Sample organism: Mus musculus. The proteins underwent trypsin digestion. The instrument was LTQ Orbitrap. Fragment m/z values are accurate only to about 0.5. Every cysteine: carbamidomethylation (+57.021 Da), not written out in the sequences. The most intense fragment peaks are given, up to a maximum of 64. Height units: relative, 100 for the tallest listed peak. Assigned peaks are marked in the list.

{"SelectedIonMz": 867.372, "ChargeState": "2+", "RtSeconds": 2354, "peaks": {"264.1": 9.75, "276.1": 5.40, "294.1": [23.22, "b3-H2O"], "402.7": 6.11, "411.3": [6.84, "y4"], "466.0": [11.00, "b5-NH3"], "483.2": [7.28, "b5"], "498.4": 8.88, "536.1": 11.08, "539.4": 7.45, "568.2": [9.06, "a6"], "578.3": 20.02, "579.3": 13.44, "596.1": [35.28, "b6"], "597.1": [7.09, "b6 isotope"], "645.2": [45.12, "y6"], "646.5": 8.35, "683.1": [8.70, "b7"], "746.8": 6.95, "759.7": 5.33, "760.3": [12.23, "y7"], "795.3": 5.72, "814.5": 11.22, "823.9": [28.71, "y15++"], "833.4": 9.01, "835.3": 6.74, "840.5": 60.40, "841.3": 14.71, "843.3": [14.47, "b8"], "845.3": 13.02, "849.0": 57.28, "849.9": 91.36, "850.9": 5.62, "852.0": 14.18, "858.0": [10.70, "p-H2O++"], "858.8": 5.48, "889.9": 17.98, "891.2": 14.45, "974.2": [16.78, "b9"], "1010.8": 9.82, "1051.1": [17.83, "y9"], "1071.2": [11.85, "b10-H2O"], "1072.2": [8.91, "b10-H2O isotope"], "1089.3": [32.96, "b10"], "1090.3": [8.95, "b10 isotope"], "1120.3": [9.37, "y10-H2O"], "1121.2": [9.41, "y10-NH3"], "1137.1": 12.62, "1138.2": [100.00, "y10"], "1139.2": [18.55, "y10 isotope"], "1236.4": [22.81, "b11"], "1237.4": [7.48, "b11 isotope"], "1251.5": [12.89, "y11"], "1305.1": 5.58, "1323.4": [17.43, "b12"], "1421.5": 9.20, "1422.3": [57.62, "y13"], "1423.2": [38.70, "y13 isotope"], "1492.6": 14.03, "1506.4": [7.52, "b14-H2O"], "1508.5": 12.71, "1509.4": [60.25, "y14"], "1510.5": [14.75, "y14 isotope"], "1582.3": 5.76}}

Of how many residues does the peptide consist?
Residues: 16.

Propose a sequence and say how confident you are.
SHSGNISCMDFSSNGK[Label:13C(6)] - 99%

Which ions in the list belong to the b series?
b5, b6, b7, b8, b9, b10, b11 and b12.

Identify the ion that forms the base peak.
Peak m/z 1138.2 -> y10: the last 10 residues (SCMDFSSNGK), charge 1+.

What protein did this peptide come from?
Transducin beta-like protein 2 (Tbl2, Q9R099), residues 84 to 99.